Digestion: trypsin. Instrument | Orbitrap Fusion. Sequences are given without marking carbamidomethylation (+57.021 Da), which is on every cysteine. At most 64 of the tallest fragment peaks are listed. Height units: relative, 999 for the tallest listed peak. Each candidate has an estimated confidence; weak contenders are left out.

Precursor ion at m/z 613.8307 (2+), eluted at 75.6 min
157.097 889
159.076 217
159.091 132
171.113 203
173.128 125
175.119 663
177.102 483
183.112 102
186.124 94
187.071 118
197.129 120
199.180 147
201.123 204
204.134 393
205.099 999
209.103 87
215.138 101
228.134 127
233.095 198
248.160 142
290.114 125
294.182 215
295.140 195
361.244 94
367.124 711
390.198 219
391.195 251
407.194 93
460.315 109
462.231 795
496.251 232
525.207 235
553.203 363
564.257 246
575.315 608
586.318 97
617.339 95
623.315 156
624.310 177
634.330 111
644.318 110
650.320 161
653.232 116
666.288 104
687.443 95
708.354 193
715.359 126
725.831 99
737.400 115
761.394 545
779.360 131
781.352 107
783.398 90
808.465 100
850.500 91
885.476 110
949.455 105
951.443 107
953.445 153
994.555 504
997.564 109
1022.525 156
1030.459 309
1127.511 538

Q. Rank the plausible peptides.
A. TMGSYVQVITK (confidence 90%)

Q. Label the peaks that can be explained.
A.
205.099 a2
994.555 y9
233.095 b2
248.160 y2
290.114 b3
460.315 y4
687.443 y6
361.244 y3
850.500 y7

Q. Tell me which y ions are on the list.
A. y2, y3, y4, y6, y7 and y9.

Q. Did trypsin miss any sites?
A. None present.

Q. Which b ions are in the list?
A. b2 and b3.